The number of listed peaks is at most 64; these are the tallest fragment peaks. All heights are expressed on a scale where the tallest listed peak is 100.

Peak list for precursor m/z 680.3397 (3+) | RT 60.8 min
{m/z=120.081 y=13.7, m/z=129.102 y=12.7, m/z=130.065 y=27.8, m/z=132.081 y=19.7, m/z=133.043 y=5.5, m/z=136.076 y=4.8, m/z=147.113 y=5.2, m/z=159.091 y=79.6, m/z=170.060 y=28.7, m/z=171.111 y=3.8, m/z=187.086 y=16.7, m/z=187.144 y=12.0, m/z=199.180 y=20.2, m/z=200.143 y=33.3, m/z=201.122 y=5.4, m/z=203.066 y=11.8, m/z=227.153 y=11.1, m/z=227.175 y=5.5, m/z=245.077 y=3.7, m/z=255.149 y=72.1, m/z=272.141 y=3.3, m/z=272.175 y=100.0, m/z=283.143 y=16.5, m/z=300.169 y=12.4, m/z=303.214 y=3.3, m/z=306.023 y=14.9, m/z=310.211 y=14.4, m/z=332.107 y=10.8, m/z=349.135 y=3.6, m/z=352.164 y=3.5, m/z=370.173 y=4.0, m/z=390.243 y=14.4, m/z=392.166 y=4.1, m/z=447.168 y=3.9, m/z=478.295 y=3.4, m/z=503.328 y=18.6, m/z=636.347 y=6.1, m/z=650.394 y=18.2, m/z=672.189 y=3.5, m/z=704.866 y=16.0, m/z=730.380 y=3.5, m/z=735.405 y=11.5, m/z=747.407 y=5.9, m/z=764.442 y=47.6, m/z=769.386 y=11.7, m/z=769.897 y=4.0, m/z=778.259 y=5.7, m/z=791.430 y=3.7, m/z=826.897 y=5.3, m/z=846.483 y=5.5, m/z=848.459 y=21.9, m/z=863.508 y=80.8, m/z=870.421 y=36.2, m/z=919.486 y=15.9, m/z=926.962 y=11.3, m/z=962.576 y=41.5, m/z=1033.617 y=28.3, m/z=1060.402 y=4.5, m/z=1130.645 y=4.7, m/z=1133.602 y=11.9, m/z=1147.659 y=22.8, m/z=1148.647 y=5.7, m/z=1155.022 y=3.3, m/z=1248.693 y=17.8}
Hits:
1) WLSDEC[+57.0215]TNAVVNFLSRK | 99%
Monoisotopic mass: 2037.9942 Da
Source protein: Enoyl-CoA delta isomerase 2 (ECI2, O75521)
Protein positions: 375-391
Identified fragments:
{m/z=120.081 y=13.7 label=immonium F, m/z=129.102 y=12.7 label=y1-H2O, m/z=130.065 y=27.8 label=unassigned, m/z=132.081 y=19.7 label=unassigned, m/z=133.043 y=5.5 label=immonium C(cam), m/z=136.076 y=4.8 label=unassigned, m/z=147.113 y=5.2 label=y1, m/z=159.091 y=79.6 label=immonium W, m/z=170.060 y=28.7 label=unassigned, m/z=171.111 y=3.8 label=int AV, m/z=187.086 y=16.7 label=unassigned, m/z=187.144 y=12.0 label=unassigned, m/z=199.180 y=20.2 label=unassigned, m/z=200.143 y=33.3 label=unassigned, m/z=201.122 y=5.4 label=int LS, m/z=203.066 y=11.8 label=int SD, m/z=227.153 y=11.1 label=unassigned, m/z=227.175 y=5.5 label=unassigned, m/z=245.077 y=3.7 label=int DE, m/z=255.149 y=72.1 label=unassigned, m/z=272.141 y=3.3 label=unassigned, m/z=272.175 y=100.0 label=a2, m/z=283.143 y=16.5 label=unassigned, m/z=300.169 y=12.4 label=b2, m/z=303.214 y=3.3 label=y2, m/z=306.023 y=14.9 label=unassigned, m/z=310.211 y=14.4 label=unassigned, m/z=332.107 y=10.8 label=int SDE, m/z=349.135 y=3.6 label=unassigned, m/z=352.164 y=3.5 label=unassigned, m/z=370.173 y=4.0 label=unassigned, m/z=390.243 y=14.4 label=y3, m/z=392.166 y=4.1 label=unassigned, m/z=447.168 y=3.9 label=int C[+57.0215]TNA, m/z=478.295 y=3.4 label=unassigned, m/z=503.328 y=18.6 label=y4, m/z=636.347 y=6.1 label=unassigned, m/z=650.394 y=18.2 label=y5, m/z=672.189 y=3.5 label=unassigned, m/z=704.866 y=16.0 label=y12++, m/z=730.380 y=3.5 label=unassigned, m/z=735.405 y=11.5 label=unassigned, m/z=747.407 y=5.9 label=y6-NH3, m/z=764.442 y=47.6 label=y6, m/z=769.386 y=11.7 label=y13++, m/z=769.897 y=4.0 label=unassigned, m/z=778.259 y=5.7 label=unassigned, m/z=791.430 y=3.7 label=unassigned, m/z=826.897 y=5.3 label=y14++, m/z=846.483 y=5.5 label=y7-NH3, m/z=848.459 y=21.9 label=unassigned, m/z=863.508 y=80.8 label=y7, m/z=870.421 y=36.2 label=y15++, m/z=919.486 y=15.9 label=unassigned, m/z=926.962 y=11.3 label=y16++, m/z=962.576 y=41.5 label=y8, m/z=1033.617 y=28.3 label=y9, m/z=1060.402 y=4.5 label=b9-NH3, m/z=1130.645 y=4.7 label=y10-NH3, m/z=1133.602 y=11.9 label=unassigned, m/z=1147.659 y=22.8 label=y10, m/z=1148.647 y=5.7 label=unassigned, m/z=1155.022 y=3.3 label=unassigned, m/z=1248.693 y=17.8 label=y11}

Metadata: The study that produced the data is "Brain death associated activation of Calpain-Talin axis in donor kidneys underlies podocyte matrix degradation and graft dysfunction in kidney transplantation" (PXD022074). The biological material was derived from Homo sapiens. The sample: run type: fraction series; material: kidney cortex biopsy, pooled; fraction: gel slice 15. The protein sample was treated with trypsin for digestion. The instrument used was Q Exactive HF.